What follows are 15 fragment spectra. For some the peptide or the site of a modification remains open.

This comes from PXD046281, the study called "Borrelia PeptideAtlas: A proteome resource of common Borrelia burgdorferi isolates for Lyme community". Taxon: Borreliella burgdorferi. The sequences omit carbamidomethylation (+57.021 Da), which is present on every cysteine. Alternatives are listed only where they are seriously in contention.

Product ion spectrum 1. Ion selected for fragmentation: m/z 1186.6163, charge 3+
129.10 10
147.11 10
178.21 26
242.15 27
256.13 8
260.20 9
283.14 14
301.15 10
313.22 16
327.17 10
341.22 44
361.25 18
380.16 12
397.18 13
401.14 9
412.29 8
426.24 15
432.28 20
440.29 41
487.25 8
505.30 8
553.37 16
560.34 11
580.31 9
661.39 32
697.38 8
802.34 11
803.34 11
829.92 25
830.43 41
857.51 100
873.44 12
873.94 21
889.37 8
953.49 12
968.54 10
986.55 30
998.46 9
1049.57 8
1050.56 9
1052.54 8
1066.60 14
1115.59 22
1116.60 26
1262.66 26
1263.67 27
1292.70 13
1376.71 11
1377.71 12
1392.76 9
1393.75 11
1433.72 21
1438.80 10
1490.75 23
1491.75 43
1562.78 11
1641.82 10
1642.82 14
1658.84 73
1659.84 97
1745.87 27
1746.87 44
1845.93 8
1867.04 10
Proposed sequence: no reliable match
Observed mass: 3556.827 Da

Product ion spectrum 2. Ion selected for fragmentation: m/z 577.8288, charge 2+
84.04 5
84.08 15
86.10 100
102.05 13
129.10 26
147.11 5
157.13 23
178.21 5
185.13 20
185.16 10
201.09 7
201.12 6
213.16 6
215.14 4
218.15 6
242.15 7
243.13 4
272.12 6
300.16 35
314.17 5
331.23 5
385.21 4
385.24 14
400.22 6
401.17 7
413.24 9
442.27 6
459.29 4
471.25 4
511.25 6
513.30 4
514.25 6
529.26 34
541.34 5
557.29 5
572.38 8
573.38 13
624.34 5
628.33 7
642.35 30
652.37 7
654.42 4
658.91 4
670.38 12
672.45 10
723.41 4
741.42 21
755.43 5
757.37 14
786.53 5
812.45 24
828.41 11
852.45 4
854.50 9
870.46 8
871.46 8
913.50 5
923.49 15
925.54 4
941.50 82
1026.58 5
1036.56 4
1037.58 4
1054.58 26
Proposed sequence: VIIAN(deam)IYLSF isolated at M+1 (99%)
Cleavages seen: 6 of 9
Observed mass: 1153.643 Da (M+1 peak)
Annotation:
* 86.10 = imm. L/I
* 157.13 = int(IA-CO)
* 185.13 = int(IA)
* 185.16 = a2
* 201.12 = int(LS)
* 213.16 = b2
* 300.16 = int(IAN(deam))
* 413.24 = int(IIAN(deam))
* 511.25 = y4-H2O
* 529.26 = y4
* 624.34 = y5-H2O
* 642.35 = y5
* 757.37 = y6
* 828.41 = y7
* 923.49 = y8-H2O
* 941.50 = y8
* 1036.56 = y9-H2O
* 1037.58 = y9-H2O iso1
* 1054.58 = y9

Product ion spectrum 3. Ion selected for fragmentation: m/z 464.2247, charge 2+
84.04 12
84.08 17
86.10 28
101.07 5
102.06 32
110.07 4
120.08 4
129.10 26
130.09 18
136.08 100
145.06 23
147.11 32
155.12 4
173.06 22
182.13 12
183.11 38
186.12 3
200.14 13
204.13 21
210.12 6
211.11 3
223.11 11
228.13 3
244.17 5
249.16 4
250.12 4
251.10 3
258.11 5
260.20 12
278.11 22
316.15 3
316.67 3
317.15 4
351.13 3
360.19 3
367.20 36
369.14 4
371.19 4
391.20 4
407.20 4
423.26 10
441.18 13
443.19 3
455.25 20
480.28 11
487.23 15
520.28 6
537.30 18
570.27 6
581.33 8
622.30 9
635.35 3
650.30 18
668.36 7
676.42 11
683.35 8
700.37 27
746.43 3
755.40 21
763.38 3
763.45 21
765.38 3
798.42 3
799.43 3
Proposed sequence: (ac)-ESSTIYGK isolated at M+1 (90%)
Cleavages seen: 7 of 7
Observed mass: 926.435 Da (M+1 peak)
Annotation:
* 84.04 = imm. E-H2O
* 84.08 = imm. K-NH3
* 86.10 = imm. L/I
* 102.06 = imm. E
* 129.10 = y1-H2O
* 130.09 = y1-NH3
* 136.08 = imm. Y
* 147.11 = y1
* 186.12 = y2-H2O
* 204.13 = y2
* 367.20 = y3
* 480.28 = y4
* 581.33 = y5
* 668.36 = y6
* 755.40 = y7

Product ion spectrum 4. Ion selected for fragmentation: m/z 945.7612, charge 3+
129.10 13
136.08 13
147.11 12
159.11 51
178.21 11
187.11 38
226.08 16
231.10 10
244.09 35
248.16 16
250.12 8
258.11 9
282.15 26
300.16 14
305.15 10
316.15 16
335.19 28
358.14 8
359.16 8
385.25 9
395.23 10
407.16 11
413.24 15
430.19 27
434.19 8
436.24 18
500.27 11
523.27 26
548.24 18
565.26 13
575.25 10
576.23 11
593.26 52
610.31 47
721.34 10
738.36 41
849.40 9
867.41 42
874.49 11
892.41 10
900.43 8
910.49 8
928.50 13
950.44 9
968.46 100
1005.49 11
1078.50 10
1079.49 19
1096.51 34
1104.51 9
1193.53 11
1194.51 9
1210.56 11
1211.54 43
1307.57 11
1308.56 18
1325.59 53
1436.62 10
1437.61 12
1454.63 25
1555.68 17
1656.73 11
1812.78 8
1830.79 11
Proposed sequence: SVENYPTTISSTTENN(deam)QTEQSSTSTK (65%); alternatively SVENYPTTISSTTEN(deam)NQTEQSSTSTK (30%)
Observed mass: 2834.262 Da
Annotation under the best match:
* 129.10 = y1-H2O
* 136.08 = imm. Y
* 147.11 = y1
* 159.11 = a2
* 187.11 = b2
* 226.08 = int(EN-H2O)
* 231.10 = int(TE)
* 244.09 = int(EN)
* 248.16 = y2
* 258.11 = int(EQ)
* 282.15 = int(PTT-H2O)
* 300.16 = int(PTT)
* 316.15 = b3
* 335.19 = y3
* 358.14 = int(NN(deam)Q)
* 359.16 = int(QTE)
* 407.16 = int(ENY)
* 413.24 = int(PTTI)
* 430.19 = b4
* 436.24 = y4
* 500.27 = int(PTTIS)
* 523.27 = y5
* 565.26 = a5
* 575.25 = b5-H2O
* 576.23 = b5-NH3
* 593.26 = b5
* 610.31 = y6
* 721.34 = y7-NH3
* 738.36 = y7
* 849.40 = y8-H2O
* 867.41 = y8
* 892.41 = b8
* 950.44 = y9-H2O
* 968.46 = y9
* 1005.49 = b9
* 1078.50 = y10-H2O
* 1079.49 = y10-NH3
* 1096.51 = y10
* 1193.53 = y11-H2O
* 1194.51 = y11-NH3
* 1211.54 = y11
* 1307.57 = y12-H2O
* 1308.56 = y12-NH3
* 1325.59 = y12
* 1436.62 = y13-H2O
* 1437.61 = y13-NH3
* 1454.63 = y13
* 1555.68 = y14
* 1656.73 = y15
* 1812.78 = y17-H2O
* 1830.79 = y17

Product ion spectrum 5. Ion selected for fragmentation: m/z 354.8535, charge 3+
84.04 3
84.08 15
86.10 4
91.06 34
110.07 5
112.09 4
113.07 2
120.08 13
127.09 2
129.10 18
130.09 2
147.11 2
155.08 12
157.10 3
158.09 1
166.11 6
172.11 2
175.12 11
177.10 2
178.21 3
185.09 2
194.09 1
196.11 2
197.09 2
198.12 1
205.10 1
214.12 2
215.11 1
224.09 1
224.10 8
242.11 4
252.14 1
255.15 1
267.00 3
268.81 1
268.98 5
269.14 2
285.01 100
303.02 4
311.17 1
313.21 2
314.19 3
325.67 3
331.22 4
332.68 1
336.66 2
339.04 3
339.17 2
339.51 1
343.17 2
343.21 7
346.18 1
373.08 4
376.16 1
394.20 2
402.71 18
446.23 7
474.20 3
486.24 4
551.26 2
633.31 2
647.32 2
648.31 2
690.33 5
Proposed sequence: unidentified
Observed mass: 1061.539 Da

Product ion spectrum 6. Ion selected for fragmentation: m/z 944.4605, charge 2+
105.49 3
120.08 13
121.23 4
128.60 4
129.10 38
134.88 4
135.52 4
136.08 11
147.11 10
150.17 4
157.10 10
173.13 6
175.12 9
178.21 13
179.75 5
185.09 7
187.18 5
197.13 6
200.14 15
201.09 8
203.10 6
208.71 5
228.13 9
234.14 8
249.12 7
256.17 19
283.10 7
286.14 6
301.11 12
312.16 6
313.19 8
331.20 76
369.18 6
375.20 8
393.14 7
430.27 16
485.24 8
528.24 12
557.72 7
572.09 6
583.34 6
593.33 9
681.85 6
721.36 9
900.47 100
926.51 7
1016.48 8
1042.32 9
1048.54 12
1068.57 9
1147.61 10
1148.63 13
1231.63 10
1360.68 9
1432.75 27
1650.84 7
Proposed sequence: (ac)-AEGN(deam)LEYTNLFYVPSK (60%); alternatively (ac)-AEGNLEYTNLFYVPSK isolated at M+1 (30%)
Observed mass: 1886.906 Da
Annotation under the best match:
* 120.08 = imm. F
* 129.10 = y1-H2O
* 136.08 = imm. Y
* 147.11 = y1
* 234.14 = y2
* 286.14 = int(GN(deam)L)
* 313.19 = y3-H2O
* 331.20 = y3
* 375.20 = int(NLF)
* 430.27 = y4
* 593.33 = y5
* 1068.57 = y9
* 1231.63 = y10
* 1360.68 = y11

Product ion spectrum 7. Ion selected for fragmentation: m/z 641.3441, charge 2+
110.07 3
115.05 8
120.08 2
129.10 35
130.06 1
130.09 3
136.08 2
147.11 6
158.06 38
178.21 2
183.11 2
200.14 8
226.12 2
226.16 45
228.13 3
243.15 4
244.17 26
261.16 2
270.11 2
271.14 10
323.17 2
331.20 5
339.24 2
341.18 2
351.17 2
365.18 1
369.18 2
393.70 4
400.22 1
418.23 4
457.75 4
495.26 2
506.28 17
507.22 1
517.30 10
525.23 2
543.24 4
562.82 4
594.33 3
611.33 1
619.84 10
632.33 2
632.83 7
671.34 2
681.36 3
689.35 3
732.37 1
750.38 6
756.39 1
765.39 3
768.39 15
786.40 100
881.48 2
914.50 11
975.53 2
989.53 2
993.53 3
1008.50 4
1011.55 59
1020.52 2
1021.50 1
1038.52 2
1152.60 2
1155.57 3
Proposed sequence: (ac)-N(deam)LPKPGDVSSPK (85%)
Cleavages seen: 10 of 11
Observed mass: 1280.674 Da
Annotation:
* 129.10 = y1-H2O
* 130.09 = y1-NH3
* 147.11 = y1
* 226.16 = y2-H2O
* 244.17 = y2
* 270.11 = int(PGD)
* 331.20 = y3
* 339.24 = int(LPK)
* 369.18 = int(PGDV)
* 393.70 = y8++
* 400.22 = y4-H2O
* 418.23 = y4
* 457.75 = y9++
* 495.26 = int(PKPGD)
* 506.28 = y10++
* 517.30 = y5
* 543.24 = int(PGDVSS)
* 562.82 = y11++
* 594.33 = int(PKPGDV)
* 632.83 = parent-NH3++
* 671.34 = y7-H2O
* 689.35 = y7
* 768.39 = y8-H2O
* 786.40 = y8
* 914.50 = y9
* 993.53 = y10-H2O
* 1011.55 = y10

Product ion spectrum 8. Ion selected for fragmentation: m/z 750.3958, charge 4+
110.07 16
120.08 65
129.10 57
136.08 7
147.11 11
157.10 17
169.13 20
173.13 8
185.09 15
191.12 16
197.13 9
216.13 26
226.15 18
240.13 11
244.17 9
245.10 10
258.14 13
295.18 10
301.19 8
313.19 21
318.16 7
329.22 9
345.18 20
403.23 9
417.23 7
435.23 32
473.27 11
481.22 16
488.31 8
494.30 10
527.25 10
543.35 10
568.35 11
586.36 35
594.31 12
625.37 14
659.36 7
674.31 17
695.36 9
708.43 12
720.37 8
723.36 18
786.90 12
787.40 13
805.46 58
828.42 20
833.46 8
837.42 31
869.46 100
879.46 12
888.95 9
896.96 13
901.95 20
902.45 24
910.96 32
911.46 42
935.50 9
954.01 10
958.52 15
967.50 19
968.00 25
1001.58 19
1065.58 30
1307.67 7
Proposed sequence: SPKPYFLDM(ox)LVHQTFIPVPM(ox)HVIEK (99%)
Cleavages seen: 13 of 24
Observed mass: 2997.554 Da
Annotation:
* 110.07 = imm. H
* 120.08 = imm. F
* 129.10 = y1-H2O
* 136.08 = imm. Y
* 147.11 = y1
* 157.10 = b3++
* 169.13 = int(PV-CO)
* 185.09 = b2
* 197.13 = int(PV)
* 226.15 = int(PK)
* 245.10 = int(PM(ox))
* 258.14 = y2-H2O
* 295.18 = b3-H2O
* 313.19 = b3
* 403.23 = y7-CH4SO++
* 435.23 = y7++
* 481.22 = int(VPM(ox)H)
* 488.31 = y4
* 594.31 = int(PM(ox)HVI)
* 625.37 = y5
* 720.37 = b6
* 723.36 = int(PM(ox)HVIE)
* 786.90 = b13++
* 787.40 = b13++ iso1
* 805.46 = a7
* 828.42 = b14-H2O++
* 833.46 = b7
* 837.42 = b14++
* 869.46 = y7
* 901.95 = b15-H2O++
* 902.45 = b15-H2O++ iso1
* 910.96 = b15++
* 911.46 = b15++ iso1
* 967.50 = b16++
* 968.00 = b16++ iso1
* 1001.58 = y9-CH4SO
* 1065.58 = y9
* 1307.67 = b11

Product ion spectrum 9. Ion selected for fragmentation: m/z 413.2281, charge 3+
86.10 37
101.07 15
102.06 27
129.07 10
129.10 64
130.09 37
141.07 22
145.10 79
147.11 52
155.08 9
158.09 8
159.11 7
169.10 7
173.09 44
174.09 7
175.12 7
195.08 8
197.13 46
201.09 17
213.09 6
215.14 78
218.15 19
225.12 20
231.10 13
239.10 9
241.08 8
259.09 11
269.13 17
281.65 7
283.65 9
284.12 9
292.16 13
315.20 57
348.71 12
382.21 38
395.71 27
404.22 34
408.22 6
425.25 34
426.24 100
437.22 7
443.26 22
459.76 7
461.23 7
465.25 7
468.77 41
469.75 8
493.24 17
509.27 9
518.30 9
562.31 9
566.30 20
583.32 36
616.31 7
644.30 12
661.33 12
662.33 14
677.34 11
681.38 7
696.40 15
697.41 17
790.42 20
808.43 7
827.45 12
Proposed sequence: (ac)-LNRDIFFAAK isolated at M+1 (80%); alternatively (ac)-LN(deam)RDIFFAAK (5%)
Observed mass: 1236.662 Da (M+1 peak)
Annotation under the best match:
* 86.10 = imm. L/I
* 129.10 = y1-H2O
* 130.09 = y1-NH3
* 145.10 = y3++
* 147.11 = y1
* 218.15 = y2
* 283.65 = y5-NH3++
* 292.16 = y5++
* 348.71 = y6++
* 408.22 = b3-H2O
* 426.24 = b3
* 437.22 = int(FFAA)
* 566.30 = y5-NH3
* 583.32 = y5
* 696.40 = y6
* 697.41 = y6 iso1

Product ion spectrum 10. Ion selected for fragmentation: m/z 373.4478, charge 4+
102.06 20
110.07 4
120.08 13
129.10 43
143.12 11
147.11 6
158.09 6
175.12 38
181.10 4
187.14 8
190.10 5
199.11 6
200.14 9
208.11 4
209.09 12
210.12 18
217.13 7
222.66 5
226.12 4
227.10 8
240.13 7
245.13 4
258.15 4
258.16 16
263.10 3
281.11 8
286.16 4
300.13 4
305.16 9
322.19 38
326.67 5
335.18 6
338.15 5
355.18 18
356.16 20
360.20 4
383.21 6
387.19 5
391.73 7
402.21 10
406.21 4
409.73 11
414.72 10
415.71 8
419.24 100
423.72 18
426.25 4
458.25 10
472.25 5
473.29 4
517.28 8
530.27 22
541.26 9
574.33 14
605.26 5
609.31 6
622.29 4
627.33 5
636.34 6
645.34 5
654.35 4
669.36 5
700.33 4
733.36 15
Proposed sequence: KEEAM(ox)KIPEPFR (99%)
Cleavages seen: 10 of 11
Observed mass: 1489.762 Da
Annotation:
* 102.06 = imm. E
* 120.08 = imm. F
* 158.09 = y1-NH3
* 175.12 = y1
* 199.11 = int(PE-CO)
* 209.09 = int(PE-H2O)
* 210.12 = y3++
* 217.13 = int(PF-CO)
* 227.10 = int(PE)
* 240.13 = b2-H2O
* 245.13 = int(PF)
* 258.15 = b2
* 305.16 = y2-NH3
* 322.19 = y2
* 387.19 = b3
* 402.21 = y3-NH3
* 414.72 = b7-H2O++
* 419.24 = y3
* 423.72 = b7++
* 472.25 = b8++
* 517.28 = y8++
* 530.27 = y4-H2O
* 541.26 = b5-CH4SO
* 605.26 = b5
* 627.33 = y5-H2O
* 645.34 = y5
* 669.36 = b6-CH4SO
* 733.36 = b6

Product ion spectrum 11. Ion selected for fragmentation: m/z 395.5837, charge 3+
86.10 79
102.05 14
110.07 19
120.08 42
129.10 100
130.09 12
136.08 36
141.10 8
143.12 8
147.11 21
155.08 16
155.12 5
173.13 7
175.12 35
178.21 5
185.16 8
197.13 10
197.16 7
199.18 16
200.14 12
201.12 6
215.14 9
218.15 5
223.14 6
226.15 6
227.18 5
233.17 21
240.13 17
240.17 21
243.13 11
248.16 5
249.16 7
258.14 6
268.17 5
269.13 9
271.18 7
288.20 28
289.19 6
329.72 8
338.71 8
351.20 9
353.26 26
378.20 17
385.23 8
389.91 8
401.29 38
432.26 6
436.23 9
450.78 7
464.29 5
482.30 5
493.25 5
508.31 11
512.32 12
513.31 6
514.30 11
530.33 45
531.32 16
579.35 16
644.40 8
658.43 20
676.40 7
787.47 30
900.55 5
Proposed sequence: none found
Observed mass: 1183.729 Da

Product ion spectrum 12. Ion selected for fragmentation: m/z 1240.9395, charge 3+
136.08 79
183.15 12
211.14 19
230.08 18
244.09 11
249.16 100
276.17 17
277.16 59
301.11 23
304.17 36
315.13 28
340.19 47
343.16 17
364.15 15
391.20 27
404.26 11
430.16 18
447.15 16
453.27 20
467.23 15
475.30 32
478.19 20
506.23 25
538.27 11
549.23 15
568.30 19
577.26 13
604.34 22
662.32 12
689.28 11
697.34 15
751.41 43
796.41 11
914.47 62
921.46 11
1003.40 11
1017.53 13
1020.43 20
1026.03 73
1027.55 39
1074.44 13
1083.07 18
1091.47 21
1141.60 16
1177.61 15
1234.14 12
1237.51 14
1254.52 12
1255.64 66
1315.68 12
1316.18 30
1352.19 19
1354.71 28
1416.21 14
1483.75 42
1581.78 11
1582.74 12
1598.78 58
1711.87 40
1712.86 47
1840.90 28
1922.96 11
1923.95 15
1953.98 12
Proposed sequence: no reliable match
Observed mass: 3719.797 Da

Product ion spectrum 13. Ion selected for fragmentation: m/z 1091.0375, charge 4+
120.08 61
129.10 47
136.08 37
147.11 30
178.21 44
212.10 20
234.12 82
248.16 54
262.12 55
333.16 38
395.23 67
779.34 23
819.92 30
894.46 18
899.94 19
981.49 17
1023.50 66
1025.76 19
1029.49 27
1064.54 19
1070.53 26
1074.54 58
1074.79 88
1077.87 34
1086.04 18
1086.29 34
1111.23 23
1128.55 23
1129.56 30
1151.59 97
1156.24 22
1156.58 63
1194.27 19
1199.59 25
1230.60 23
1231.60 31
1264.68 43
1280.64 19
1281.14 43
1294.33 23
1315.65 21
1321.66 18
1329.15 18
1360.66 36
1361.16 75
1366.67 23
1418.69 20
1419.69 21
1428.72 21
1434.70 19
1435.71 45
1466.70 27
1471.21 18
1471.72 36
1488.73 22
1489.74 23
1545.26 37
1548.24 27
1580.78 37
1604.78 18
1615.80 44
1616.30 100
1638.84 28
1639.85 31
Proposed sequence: NFAM(ox)DLALHVAAFAPVYLRN(deam)DDVCPNYIKEQEEIFTK isolated at M+2 (95%)
Cleavages seen: 21 of 36
Observed mass: 4360.121 Da (M+2 peak)
Annotation:
* 120.08 = imm. F
* 129.10 = y1-H2O
* 136.08 = imm. Y
* 147.11 = y1
* 212.10 = int(PN)
* 234.12 = a2
* 248.16 = y2
* 262.12 = b2
* 333.16 = b3
* 395.23 = y3
* 779.34 = b7
* 819.92 = y13++
* 894.46 = y7
* 899.94 = y14++
* 981.49 = y24+++
* 1023.50 = y8
* 1029.49 = b9
* 1064.54 = b10-CH4SO
* 1074.54 = parent-CH4SO++++
* 1074.79 = parent-CH4SO++++ iso1
* 1077.87 = y27+++
* 1086.04 = parent-H2O++++
* 1086.29 = parent-NH3++++
* 1128.55 = b10
* 1129.56 = b10 iso1
* 1151.59 = y9
* 1156.58 = y29+++
* 1194.27 = y30+++
* 1199.59 = b11
* 1231.60 = b22++
* 1264.68 = y10
* 1281.14 = b23++
* 1329.15 = y21-H2O++
* 1361.16 = b24++
* 1366.67 = y35+++
* 1466.70 = b26++
* 1471.72 = y24++
* 1488.73 = b14
* 1489.74 = b14 iso1
* 1545.26 = y25++
* 1548.24 = b27++
* 1580.78 = y26++
* 1604.78 = b28++
* 1616.30 = y27++
* 1638.84 = y13
* 1639.85 = y13 iso1

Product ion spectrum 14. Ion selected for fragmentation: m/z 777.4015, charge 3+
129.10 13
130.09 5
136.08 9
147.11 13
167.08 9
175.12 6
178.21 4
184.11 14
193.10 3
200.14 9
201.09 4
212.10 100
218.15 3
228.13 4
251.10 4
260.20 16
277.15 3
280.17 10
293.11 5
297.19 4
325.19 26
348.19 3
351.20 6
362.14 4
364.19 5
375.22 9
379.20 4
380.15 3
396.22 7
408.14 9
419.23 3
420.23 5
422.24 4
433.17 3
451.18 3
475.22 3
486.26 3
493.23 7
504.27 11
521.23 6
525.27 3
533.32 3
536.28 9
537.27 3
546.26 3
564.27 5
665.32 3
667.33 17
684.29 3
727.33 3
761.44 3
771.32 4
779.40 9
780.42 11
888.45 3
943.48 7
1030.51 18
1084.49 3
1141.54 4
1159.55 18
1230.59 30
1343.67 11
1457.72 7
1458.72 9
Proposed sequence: KWTGW(ox)VPNIAESYLYEDIK isolated at M+2 (45%); alternatively KW(ox)TGWVPNIAESYLYEDIK isolated at M+2 (45%)
Observed mass: 2329.183 Da (M+2 peak)
Annotation under the best match:
* 129.10 = y1-H2O
* 130.09 = y1-NH3
* 136.08 = imm. Y
* 147.11 = y1
* 260.20 = y2
* 325.19 = int(PNI)
* 362.14 = int(ESY-H2O)
* 364.19 = int(SYL)
* 375.22 = y3
* 380.15 = int(ESY)
* 396.22 = int(PNIA)
* 408.14 = int(YED)
* 451.18 = int(AESY)
* 486.26 = y4-H2O
* 493.23 = int(ESYL)
* 504.27 = y4
* 521.23 = int(LYED)
* 525.27 = int(PNIAE)
* 667.33 = y5
* 780.42 = y6
* 943.48 = y7
* 1030.51 = y8
* 1141.54 = y9-H2O
* 1159.55 = y9
* 1230.59 = y10
* 1343.67 = y11
* 1457.72 = y12
* 1458.72 = y12 iso1

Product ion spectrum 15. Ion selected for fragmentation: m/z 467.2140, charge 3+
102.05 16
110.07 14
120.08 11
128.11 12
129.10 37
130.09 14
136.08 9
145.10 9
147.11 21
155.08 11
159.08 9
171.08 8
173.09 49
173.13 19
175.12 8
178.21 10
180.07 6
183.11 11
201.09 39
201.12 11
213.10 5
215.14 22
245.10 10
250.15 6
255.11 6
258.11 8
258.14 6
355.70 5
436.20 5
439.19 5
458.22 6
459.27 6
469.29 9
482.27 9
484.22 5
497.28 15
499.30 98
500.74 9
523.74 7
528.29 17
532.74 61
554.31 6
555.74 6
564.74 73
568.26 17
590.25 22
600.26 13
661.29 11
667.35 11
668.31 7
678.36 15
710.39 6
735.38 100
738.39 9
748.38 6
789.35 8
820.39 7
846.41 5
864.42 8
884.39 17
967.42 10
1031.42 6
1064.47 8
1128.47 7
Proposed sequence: VTAPM(ox)TDKDM(ox)MK (55%); alternatively VTAPM(ox)TDKDMM(ox)K (40%)
Observed mass: 1398.620 Da
Annotation under the best match:
* 129.10 = y1-H2O
* 130.09 = y1-NH3
* 147.11 = y1
* 173.13 = a2
* 183.11 = b2-H2O
* 201.12 = b2
* 532.74 = y9-CH4SO++
* 555.74 = y9-H2O++
* 564.74 = y9++
* 568.26 = y10-CH4SO++
* 600.26 = y10++
* 668.31 = y5
* 820.39 = y7-CH4SO
* 884.39 = y7
* 967.42 = y8-CH4SO
* 1031.42 = y8
* 1064.47 = y9-CH4SO
* 1128.47 = y9